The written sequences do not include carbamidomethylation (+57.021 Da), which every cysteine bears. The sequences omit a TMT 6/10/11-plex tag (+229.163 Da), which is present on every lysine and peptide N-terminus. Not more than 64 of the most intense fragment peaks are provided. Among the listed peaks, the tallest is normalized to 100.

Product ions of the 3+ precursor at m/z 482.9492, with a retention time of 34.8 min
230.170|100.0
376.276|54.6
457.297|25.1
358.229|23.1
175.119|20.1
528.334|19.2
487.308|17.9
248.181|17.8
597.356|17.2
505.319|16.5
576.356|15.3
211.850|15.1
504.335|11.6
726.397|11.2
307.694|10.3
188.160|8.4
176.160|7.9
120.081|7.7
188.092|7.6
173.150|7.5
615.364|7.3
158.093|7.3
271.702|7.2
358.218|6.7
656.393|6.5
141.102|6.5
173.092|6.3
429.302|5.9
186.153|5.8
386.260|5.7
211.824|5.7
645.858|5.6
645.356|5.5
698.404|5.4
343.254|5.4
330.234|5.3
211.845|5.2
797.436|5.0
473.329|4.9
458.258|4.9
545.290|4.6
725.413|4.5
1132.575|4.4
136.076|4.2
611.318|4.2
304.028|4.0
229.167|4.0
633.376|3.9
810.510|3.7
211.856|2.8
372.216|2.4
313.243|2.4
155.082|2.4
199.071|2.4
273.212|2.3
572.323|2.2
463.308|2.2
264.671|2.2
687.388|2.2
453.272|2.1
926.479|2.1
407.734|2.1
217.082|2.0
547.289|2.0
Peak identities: tag ion (230.17) | y1 (376.28) | y2-NH3 (487.31) | b3-NH3 (597.36) | y2 (504.34) | b4-NH3 (726.40) | b3^2+ (307.69) | y3-H2O (615.36) | b1 (343.25) | b5-NH3 (797.44) | b4-H2O (725.41) | y3 (633.38) | b4^2+ (372.22) | y4-NH3 (687.39) | b6-NH3 (926.48) | b5^2+ (407.73)
First choice: LRDEAEQK
Probability: 0.99
Alternatives: n/a
PTMs: only the fixed ones
Molecular formula: C56[13C]8H109N15[15N]2O20
Calculated mass: 1445.8244 Da
Intensity explained: 43%
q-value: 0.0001
Protein match: Cingulin-like protein 1 (Cgnl1, Q6AW69)
Species: Mus musculus
Precursor neutral mass: 1445.826 Da
Order taken from the database: R2-D3

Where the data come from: The sample was sourced from Mus musculus. Mice were colonized from birth with the minimal microbiota Oligo-MM with or without Extibacter muris and fed a low-fat or high-fat diet for eight weeks. Liver proteomes were measured by TMT-labelled untargeted proteomics to assess the effect of E. muris colonization. Liver lysed in urea/CHAPS buffer, desalted, TMT-10-plex labelled; nano-UPLC (C18, 150 min gradient) on Q Exactive HF; search against mouse UniProt in ProteomeDiscoverer 2.2. The sample: material: liver. Proteins were cut into peptides with trypsin. Measured on Q Exactive HF.